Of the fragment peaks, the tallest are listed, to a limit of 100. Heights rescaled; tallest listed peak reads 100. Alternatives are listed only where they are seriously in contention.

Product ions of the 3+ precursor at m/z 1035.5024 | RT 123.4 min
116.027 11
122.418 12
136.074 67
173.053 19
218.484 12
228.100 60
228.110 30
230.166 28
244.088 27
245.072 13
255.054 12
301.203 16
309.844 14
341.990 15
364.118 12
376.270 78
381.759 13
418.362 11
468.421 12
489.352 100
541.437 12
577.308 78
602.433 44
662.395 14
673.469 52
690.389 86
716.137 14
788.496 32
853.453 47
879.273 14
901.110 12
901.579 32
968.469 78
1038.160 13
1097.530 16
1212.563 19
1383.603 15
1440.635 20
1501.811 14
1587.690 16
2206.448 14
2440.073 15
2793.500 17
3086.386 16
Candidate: [+229.1629]-AFELYDQ[+0.9840]DGNGYIDENELDALLK[+229.1629], 75% / [+229.1629]-AFELYDQDGN[+0.9840]GYIDENELDALLK[+229.1629], 25%
Protein: Calbindin (Calb1, P12658); Residues: 194-216
Labelled peaks (best match): Imm-Y at 136.074; int. DG at 173.053; tag ion at 230.166; int. EN at 244.088; int. DQ[+0.9840] at 245.072; b(1) at 301.203; y(1) at 376.270; y(2) at 489.352; b(3) at 577.308; y(3) at 602.433; a(4) at 662.395; y(4) at 673.469; b(4) at 690.389; y(5) at 788.496; b(5) at 853.453; y(6) at 901.579; b(6) at 968.469; b(7) at 1097.530; b(10) at 1383.603; b(11) at 1440.635; y(11) at 1501.811

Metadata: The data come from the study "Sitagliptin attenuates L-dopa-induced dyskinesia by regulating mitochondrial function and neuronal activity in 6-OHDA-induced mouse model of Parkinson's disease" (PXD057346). Sample source (organism): Mus musculus. Peptides were generated by digestion with trypsin. Which instrument and fragmentation? Orbitrap Exploris 240 and HCD.